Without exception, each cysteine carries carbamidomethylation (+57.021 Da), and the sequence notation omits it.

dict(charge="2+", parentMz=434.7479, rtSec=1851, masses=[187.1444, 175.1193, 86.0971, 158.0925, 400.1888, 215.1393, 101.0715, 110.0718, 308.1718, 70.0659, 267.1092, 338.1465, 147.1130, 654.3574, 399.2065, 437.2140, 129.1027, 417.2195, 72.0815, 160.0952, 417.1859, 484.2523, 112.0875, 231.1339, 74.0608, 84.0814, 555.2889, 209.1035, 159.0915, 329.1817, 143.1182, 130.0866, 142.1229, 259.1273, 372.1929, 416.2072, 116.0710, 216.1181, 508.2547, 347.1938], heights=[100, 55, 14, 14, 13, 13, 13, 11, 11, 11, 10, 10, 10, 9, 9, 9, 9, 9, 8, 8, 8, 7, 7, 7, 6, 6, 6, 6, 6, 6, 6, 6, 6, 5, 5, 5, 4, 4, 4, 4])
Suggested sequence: TIVAHEAK
Estimated confidence: confident, 99%
PTMs: none; Molecular formula: C38H65N11O12; Calculated mass: 867.4814 Da; Explained intensity: 57%; Bond coverage: 5 of 7; Observed mass: 867.481 Da; Termini: one end was not made by the enzyme; Order not shown by the fragments: T1-I2, E6-A7
Interpreted peaks:
72.0815 immonium V
74.0608 a1+
84.0814 immonium K-NH3
86.0971 immonium L/I
110.0718 immonium H
129.1027 y1-H2O+
130.0866 y1-NH3+
147.1130 y1+
187.1444 a2+
209.1035 internal AH
215.1393 b2+
267.1092 internal HE
308.1718 internal VAH
329.1817 y3-H2O+
338.1465 internal AHE
347.1938 y3+
437.2140 internal VAHE
484.2523 y4+
555.2889 y5+
654.3574 y6+

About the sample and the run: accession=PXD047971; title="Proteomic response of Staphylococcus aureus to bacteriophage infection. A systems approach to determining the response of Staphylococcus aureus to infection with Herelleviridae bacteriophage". The sample is from Staphylococcus aureus. Sample details: strain: SA191REV (sequence type 239); material: cells; medium: LB. Cleaved with trypsin. The mass spectrometer used for acquisition was Q Exactive HF.